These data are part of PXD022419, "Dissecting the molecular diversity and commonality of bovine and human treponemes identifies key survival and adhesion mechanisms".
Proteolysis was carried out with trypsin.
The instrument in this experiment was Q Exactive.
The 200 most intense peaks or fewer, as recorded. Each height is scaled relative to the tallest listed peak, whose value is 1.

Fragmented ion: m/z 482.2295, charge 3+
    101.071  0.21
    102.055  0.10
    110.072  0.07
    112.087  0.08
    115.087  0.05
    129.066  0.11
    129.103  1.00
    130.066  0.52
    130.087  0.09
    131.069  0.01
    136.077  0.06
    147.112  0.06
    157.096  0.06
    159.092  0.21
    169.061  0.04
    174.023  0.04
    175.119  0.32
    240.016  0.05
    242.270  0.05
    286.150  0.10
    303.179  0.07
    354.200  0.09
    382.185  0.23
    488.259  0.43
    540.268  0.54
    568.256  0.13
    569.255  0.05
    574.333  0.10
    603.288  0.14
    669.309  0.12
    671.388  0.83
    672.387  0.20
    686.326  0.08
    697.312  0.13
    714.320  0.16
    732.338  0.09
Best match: QNRWEQDGQQR
Match confidence: 99%
Modified residues: none
Matched intensity: 33%
Backbone bonds with an ion: 4 of 10
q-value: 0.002
Fragment ions: y1 175.119; y2 303.179; y4 488.259; y5 603.288; y2-NH3 286.150; y6-NH3 714.320; b3-NH3 382.185; b5-NH3 697.312; a1 101.071; Imm-E 102.055; Imm-R-NH3 112.087; Imm-W 159.092